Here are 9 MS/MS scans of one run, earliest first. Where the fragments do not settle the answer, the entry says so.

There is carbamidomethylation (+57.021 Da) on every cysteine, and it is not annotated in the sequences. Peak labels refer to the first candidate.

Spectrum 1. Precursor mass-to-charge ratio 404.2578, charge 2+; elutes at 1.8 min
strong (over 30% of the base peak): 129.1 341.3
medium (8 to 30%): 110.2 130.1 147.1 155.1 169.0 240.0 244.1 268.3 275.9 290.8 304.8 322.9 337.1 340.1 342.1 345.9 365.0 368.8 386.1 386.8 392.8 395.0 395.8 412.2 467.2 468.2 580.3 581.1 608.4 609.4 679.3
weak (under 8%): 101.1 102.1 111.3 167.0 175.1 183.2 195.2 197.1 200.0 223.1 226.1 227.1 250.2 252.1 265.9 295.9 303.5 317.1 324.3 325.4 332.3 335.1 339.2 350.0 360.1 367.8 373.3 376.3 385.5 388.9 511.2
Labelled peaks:
y1 147.1
y2 244.1
y3 341.3
y4 412.2
y6 608.4
y6²⁺ 304.8
y7 679.3
y7²⁺ 340.1
b2 200.0
b5 467.2
y1-H2O 129.1
y2-H2O 226.1
b2-NH3 183.2
a1 101.1
y6 iso1 609.4
Putative peptide: KAPVAPPK (98%)

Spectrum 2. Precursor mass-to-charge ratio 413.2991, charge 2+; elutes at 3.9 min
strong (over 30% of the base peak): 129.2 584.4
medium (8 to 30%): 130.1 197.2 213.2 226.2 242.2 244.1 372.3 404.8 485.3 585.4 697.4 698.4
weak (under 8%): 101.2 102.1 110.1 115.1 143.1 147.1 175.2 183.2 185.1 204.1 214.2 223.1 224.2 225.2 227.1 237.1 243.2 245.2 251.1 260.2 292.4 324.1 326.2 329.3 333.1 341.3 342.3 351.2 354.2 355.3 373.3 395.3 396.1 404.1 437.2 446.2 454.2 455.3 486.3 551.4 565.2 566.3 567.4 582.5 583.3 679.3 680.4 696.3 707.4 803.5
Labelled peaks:
y1 147.1
y2 244.1
y3 372.3
y4 485.3
y5 584.4
y6 697.4
b2 242.2
b3 341.3
b5 582.5
y1-H2O 129.2
y2-H2O 226.2
y5-NH3 567.4
b2-H2O 224.2
b2-NH3 225.2
b3-NH3 324.1
a1 101.2
y3 iso1 373.3
y4 iso1 486.3
y5 iso1 585.4
y6 iso1 698.4
Putative peptide: KIVLKPK (99%)

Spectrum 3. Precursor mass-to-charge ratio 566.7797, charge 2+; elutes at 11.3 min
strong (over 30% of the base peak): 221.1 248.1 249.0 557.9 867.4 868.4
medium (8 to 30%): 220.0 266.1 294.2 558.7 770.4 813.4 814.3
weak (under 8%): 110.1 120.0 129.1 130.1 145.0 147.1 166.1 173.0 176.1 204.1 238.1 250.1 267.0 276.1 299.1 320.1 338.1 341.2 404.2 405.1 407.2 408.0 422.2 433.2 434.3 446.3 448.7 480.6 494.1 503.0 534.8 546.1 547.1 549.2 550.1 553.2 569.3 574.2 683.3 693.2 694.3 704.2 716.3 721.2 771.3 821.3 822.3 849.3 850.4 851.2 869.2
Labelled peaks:
y1 147.1
y2 294.2
y3 422.2
y4 569.3
y6 770.4
y7 867.4
b2 266.1
y1-H2O 129.1
y3-H2O 404.2
y7-H2O 849.3
y7-NH3 850.4
b2-H2O 248.1
b2-NH3 249.0
b4-NH3 433.2
b6-H2O 693.2
a2 238.1
precursor-H2O²⁺ 557.9
imm(H) 110.1
imm(F) 120.0
y6 iso1 771.3
y7-NH3 iso1 851.2
y7 iso1 868.4
Putative peptide: QHPSNFQFK (99%)

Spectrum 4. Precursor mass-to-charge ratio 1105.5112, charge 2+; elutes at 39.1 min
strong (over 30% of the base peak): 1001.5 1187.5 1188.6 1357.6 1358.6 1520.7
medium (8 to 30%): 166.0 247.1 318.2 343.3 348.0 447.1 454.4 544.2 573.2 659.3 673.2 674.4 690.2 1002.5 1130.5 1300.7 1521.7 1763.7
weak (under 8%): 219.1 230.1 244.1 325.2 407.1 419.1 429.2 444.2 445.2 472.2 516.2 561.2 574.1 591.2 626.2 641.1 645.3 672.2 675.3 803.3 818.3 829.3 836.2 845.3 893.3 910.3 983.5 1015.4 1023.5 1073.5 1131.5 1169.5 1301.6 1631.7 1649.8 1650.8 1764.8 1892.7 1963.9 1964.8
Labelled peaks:
y3 343.3
y4 472.2
y5 573.2
y6 674.4
y7 803.3
y9 1001.5
y10 1130.5
y11 1187.5
y12 1300.7
y13 1357.6
y14 1520.7
y15 1649.8
y16 1763.7
y17 1892.7
y18 1963.9
b2 247.1
b3 318.2
b4 447.1
b5 561.2
b6 690.2
b8 910.3
b9 1023.5
b18 1964.8
y3-H2O 325.2
y4-H2O 454.4
y9-H2O 983.5
y11-H2O 1169.5
y15-H2O 1631.7
b2-NH3 230.1
b4-H2O 429.2
b5-NH3 544.2
b6-H2O 672.2
b6-NH3 673.2
b7-NH3 836.2
b8-NH3 893.3
a2 219.1
a4 419.1
y5 iso1 574.1
y6 iso1 675.3
y9 iso1 1002.5
y10 iso1 1131.5
y11 iso1 1188.6
y12 iso1 1301.6
y13 iso1 1358.6
y14 iso1 1521.7
y15 iso1 1650.8
y16 iso1 1764.8
Putative peptide: VM(ox)AENEYGIGEPTETTEPVK (99%)

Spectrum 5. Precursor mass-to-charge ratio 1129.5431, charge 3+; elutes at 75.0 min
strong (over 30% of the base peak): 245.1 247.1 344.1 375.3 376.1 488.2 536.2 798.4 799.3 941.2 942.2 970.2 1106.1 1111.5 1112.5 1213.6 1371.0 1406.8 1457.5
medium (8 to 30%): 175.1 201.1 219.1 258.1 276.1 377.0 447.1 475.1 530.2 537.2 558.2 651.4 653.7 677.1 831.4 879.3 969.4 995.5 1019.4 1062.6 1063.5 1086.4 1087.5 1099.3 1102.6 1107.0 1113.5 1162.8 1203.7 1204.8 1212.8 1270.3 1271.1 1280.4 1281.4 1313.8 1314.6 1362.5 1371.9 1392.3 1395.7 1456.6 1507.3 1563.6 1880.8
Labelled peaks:
y2 276.1
y3 375.3
y4 488.2
y4²⁺ 245.1
y5 651.4
y7 879.3
y13 1395.7
y17 1880.8
y17²⁺ 941.2
y18²⁺ 969.4
y20²⁺ 1106.1
y21²⁺ 1162.8
y22²⁺ 1213.6
y25²⁺ 1371.0
y27²⁺ 1456.6
b2 247.1
b3 376.1
b4 475.1
b10 1063.5
b21²⁺ 1111.5
y2-H2O 258.1
b5-H2O 558.2
b8-H2O 831.4
a2 219.1
a4 447.1
y19²⁺ or y9-NH3 1062.6
b3 iso1 377.0
Putative peptide: MDEVTADSITLSWGPPKYDGGSSINNYIVEK (99%)

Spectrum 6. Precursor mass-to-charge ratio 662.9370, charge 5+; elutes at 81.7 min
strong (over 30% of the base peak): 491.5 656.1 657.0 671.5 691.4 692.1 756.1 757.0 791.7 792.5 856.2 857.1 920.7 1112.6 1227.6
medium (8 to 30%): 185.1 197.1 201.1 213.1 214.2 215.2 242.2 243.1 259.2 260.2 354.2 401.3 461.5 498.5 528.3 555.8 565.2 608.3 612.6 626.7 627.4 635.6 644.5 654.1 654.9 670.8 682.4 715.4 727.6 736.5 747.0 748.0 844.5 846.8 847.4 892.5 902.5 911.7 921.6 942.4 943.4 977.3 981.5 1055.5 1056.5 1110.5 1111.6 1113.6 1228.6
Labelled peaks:
y3 401.3
y3²⁺ 201.1
y6 715.4
y7 844.5
y8 981.5
y8²⁺ 491.5
y9 1110.5
y9²⁺ 555.8
y10²⁺ 612.6
y11²⁺ 656.1
y12²⁺ 691.4
y13²⁺ 756.1
y14²⁺ 791.7
y15²⁺ 856.2
y16²⁺ 920.7
y17²⁺ 977.3
y19²⁺ 1056.5
b2 242.2
b11²⁺ 644.5
b13²⁺ 736.5
b3-NH3 354.2
b8-NH3 942.4
a2 214.2
b8-NH3 iso1 943.4
Putative peptide: QLEAEKMELQSALEEAEASLEHEEGKILR (99%)

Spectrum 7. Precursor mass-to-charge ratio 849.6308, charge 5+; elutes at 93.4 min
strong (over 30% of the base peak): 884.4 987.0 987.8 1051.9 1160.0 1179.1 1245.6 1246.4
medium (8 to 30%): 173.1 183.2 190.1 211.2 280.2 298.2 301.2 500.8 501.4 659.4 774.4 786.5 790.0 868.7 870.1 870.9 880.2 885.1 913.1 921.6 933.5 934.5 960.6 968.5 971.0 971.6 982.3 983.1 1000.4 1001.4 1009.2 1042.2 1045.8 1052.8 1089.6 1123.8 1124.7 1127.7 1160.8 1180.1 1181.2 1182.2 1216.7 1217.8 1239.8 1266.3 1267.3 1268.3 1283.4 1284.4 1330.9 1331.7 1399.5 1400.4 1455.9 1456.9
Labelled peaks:
y3 501.4
y5 659.4
y6 774.4
y8 1000.4
y8²⁺ 500.8
y14²⁺ 868.7
y16²⁺ 960.6
y17²⁺ 1042.2
y18²⁺ 1123.8
y21²⁺ 1266.3
y22²⁺ 1330.9
y23²⁺ 1399.5
y24²⁺ 1455.9
y24³⁺ 971.0
y26³⁺ 1051.9
y29³⁺ 1160.0
y32³⁺ 1245.6
b2 173.1
b3 301.2
b23-H2O²⁺ 1246.4
b18-H2O²⁺ or y23³⁺ 933.5
y8 iso1 1001.4
Putative peptide: DGQPLSLGPNIEIIHEGLDYYALHIRDTLPEDTGYYR (90%)

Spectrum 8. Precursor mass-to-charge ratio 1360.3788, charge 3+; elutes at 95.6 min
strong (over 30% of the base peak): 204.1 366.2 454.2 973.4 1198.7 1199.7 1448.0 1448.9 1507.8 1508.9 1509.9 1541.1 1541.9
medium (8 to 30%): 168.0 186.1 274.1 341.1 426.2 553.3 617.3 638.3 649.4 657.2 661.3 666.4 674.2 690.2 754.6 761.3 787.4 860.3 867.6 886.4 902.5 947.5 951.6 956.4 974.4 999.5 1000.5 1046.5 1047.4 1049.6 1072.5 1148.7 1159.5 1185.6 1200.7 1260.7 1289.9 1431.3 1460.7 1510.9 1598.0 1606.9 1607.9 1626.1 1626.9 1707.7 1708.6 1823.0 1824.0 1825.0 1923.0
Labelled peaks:
y8 902.5
y11 1198.7
y14 1507.8
y14²⁺ 754.6
y15 1606.9
y17 1823.0
y27²⁺ 1448.0
y29²⁺ 1541.1
y31²⁺ 1626.1
y32²⁺ 1707.7
y36³⁺ 1289.9
b5 553.3
b6 666.4
b8 886.4
b9 999.5
b11 1185.6
b18²⁺ 973.4
a6 638.3
b6-NH3 or y12²⁺ 649.4
b9 iso1 1000.5
y11 iso1 1199.7
y14 iso1 1508.9
y15 iso1 1607.9
y17 iso1 1824.0
Putative peptide: VLPENIYGIGEPCETSDAVLVSEVPLVPAKLEVVDVTK (90%)

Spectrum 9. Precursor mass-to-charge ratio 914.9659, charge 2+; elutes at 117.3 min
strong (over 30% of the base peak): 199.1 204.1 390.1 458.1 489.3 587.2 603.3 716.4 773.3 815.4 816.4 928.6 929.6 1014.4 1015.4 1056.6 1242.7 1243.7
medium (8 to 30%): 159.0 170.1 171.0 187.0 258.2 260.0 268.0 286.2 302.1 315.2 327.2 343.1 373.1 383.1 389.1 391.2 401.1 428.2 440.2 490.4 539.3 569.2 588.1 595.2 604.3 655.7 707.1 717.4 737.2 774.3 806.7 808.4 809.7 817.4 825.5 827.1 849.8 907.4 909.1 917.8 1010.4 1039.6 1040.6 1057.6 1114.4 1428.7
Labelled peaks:
y4 390.1
y5 489.3
y6 603.3
y7 716.4
y8 815.4
y9 928.6
y14²⁺ 773.3
b9 1014.4
y2-H2O 258.2
y3-H2O 315.2
y4-NH3 373.1
b3-NH3 268.0
b4-NH3 383.1
y4 iso1 391.2
y5 iso1 490.4
y6 iso1 604.3
y7 iso1 717.4
y8 iso1 816.4
b9 iso1 1015.4
Putative peptide: (ac)-GQGDESERIVINVGGTR (70%); (ac)-GQGDESREIVINVGGTR (15%)
The order of two neighbouring residues is in doubt.

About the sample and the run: Sampled organism(s): Homo sapiens. Conditions of this sample: material: skeletal muscle biopsy; clinical group: healthy (no neuromuscular disorder); extract: whole tissue protein lysate, tryptic digest. Digested with trypsin. Fragmentation was carried out by HCD, with Orbitrap Fusion Lumos as the instrument. Fragment tolerance: 0.5 m/z.